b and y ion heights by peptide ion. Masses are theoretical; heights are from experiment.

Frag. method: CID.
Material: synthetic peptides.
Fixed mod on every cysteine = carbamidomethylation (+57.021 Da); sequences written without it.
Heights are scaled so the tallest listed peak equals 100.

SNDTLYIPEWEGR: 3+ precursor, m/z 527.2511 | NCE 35
175.12, 2 <y1+> / 232.14, 2 <y2+>
274.13, 4 <y4++> / 361.18, 4 <y3+>
387.18, 100 <y6++> / 418.16, 1 <b4+>
443.72, 22 <y7++> / 547.26, 9 <y4+>
581.80, 3 <y9++> / 632.32, 1 <y10++>
676.30, 17 <y5+> / 689.84, 2 <y11++>
694.30, 17 <b6+> / 773.36, 30 <y6+>
807.39, 11 <b7+>

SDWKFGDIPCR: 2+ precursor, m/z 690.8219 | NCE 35
389.15, 8 <b3+> / 432.20, 31 <y3+>
432.71, 6 <y7++> / 496.75, 12 <y8++>
517.24, 5 <b4+> / 545.29, 65 <y4+>
589.79, 100 <y9++> / 647.31, 4 <y10++>
660.31, 6 <y5+> / 664.31, 17 <b5+>
717.33, 39 <y6+> / 721.33, 2 <b6+>
836.36, 34 <b7+> / 864.40, 74 <y7+>
949.44, 13 <b8+> / 992.50, 6 <y8+>
1206.52, 1 <b10+>

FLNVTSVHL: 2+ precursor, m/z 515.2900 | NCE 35
261.16, 29 <b2+> / 269.16, 6 <y2+>
368.23, 5 <y3+> / 375.20, 22 <b3+>
385.21, 4 <y7++> / 441.76, 4 <y8++>
449.74, 12 <b8++> / 455.26, 21 <y4+>
474.27, 23 <b4+> / 556.31, 71 <y5+>
575.32, 8 <b5+> / 655.38, 25 <y6+>
662.35, 1 <b6+> / 769.42, 100 <y7+>
882.50, 3 <y8+> / 898.48, 2 <b8+>

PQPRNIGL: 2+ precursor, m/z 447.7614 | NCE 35
189.12, 1 <y2+> / 226.12, 39 <b2+>
297.16, 1 <b5++> / 302.21, 1 <y3+>
353.70, 8 <b6++> / 382.21, 7 <b7++>
593.32, 4 <b5+> / 669.40, 100 <y6+>
706.40, 2 <b6+> / 763.42, 1 <b7+>
797.46, 2 <y7+>

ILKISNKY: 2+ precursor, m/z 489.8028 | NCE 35
182.08, 11 <y1+> / 227.18, 27 <b2+>
234.68, 9 <b4++> / 278.20, 1 <b5++>
310.18, 6 <y2+> / 312.67, 3 <y5++>
355.27, 11 <b3+> / 376.72, 100 <y6++>
399.27, 21 <b7++> / 424.22, 10 <y3+>
433.26, 45 <y7++> / 468.35, 33 <b4+>
511.25, 39 <y4+> / 555.39, 9 <b5+>
624.34, 66 <y5+> / 669.43, 9 <b6+>
752.43, 85 <y6+> / 797.52, 21 <b7+>
865.51, 9 <y7+>

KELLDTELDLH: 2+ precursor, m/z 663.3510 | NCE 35
258.14, 5 <b2+> / 269.16, 39 <y2+>
313.66, 2 <y5++> / 350.70, 2 <b6++>
364.18, 5 <y6++> / 371.23, 9 <b3+>
384.19, 9 <y3+> / 415.22, 2 <b7++>
421.70, 1 <y7++> / 484.31, 13 <b4+>
497.27, 12 <y4+> / 529.27, 16 <b9++>
534.78, 6 <y9++> / 585.82, 2 <b10++>
599.34, 41 <b5+> / 626.31, 15 <y5+>
700.39, 8 <b6+> / 727.36, 35 <y6+>
829.43, 21 <b7+> / 842.39, 39 <y7+>
942.51, 12 <b8+> / 955.47, 23 <y8+>
1057.54, 100 <b9+> / 1068.56, 29 <y9+>
1170.63, 68 <b10+> / 1197.60, 31 <y10+>

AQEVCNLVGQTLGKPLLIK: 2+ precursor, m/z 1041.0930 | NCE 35
329.15, 3 <b3+> / 373.28, 4 <y3+>
428.21, 3 <b4+> / 486.36, 2 <y4+>
555.87, 2 <y10++> / 583.42, 48 <y5+>
584.38, 11 <y11++> / 588.24, 4 <b5+>
702.29, 9 <b6+> / 711.51, 9 <y6+>
747.47, 3 <y14++> / 768.53, 30 <y7+>
798.41, 13 <b15++> / 815.37, 14 <b7+>
827.49, 11 <y15++> / 854.96, 4 <b16++>
877.02, 22 <y16++> / 881.62, 15 <y8+>
911.50, 6 <b17++> / 914.44, 19 <b8+>
941.55, 18 <y17++> / 968.04, 2 <b18++>
971.46, 4 <b9+> / 982.67, 28 <y9+>
1005.57, 18 <y18++> / 1099.52, 7 <b10+>
1110.72, 10 <y10+> / 1167.75, 100 <y11+>
1200.57, 6 <b11+> / 1266.81, 41 <y12+>
1313.65, 10 <b12+> / 1370.67, 4 <b13+>
1379.90, 11 <y13+> / 1493.94, 13 <y14+>
1498.77, 13 <b14+> / 1653.97, 15 <y15+>
1708.91, 5 <b16+> / 1753.04, 2 <y16+>
1821.99, 5 <b17+> / 1882.08, 1 <y17+>
1935.07, 2 <b18+>

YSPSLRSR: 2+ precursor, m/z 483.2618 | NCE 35
175.12, 5 <y1+> / 251.10, 6 <b2+>
262.15, 4 <y2+> / 358.21, 100 <y6++>
401.73, 28 <y7++> / 418.25, 2 <y3+>
531.34, 2 <y4+> / 618.37, 4 <y5+>
704.37, 3 <b6+> / 715.42, 16 <y6+>
791.40, 5 <b7+> / 802.45, 1 <y7+>

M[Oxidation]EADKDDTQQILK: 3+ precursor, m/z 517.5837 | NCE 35
260.20, 11 <y2+> / 277.09, 11 <b2+>
315.20, 2 <y5++> / 348.12, 5 <b3+>
353.64, 5 <b6++> / 365.73, 5 <y6++>
373.28, 5 <y3+> / 411.15, 12 <b7++>
461.68, 5 <b8++> / 463.15, 7 <b4+>
480.75, 5 <y8++> / 501.34, 21 <y4+>
525.71, 2 <b9++> / 544.80, 11 <y9++>
589.74, 7 <b10++> / 591.24, 5 <b5+>
602.31, 30 <y10++> / 629.40, 23 <y5+>
637.83, 100 <y11++> / 646.28, 12 <b11++>
702.82, 25 <b12++> / 730.45, 16 <y6+>
821.30, 5 <b7+> / 845.47, 5 <y7+>
960.50, 2 <y8+>

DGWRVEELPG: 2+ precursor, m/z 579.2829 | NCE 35
173.09, 18 <y2+> / 286.18, 4 <y3+>
415.22, 1 <y4+> / 493.26, 7 <y8++>
515.24, 1 <b4+> / 541.77, 16 <b9++>
544.26, 2 <y5+> / 614.30, 1 <b5+>
743.35, 3 <b6+> / 799.43, 1 <y7+>
872.39, 9 <b7+> / 985.51, 100 <y8+>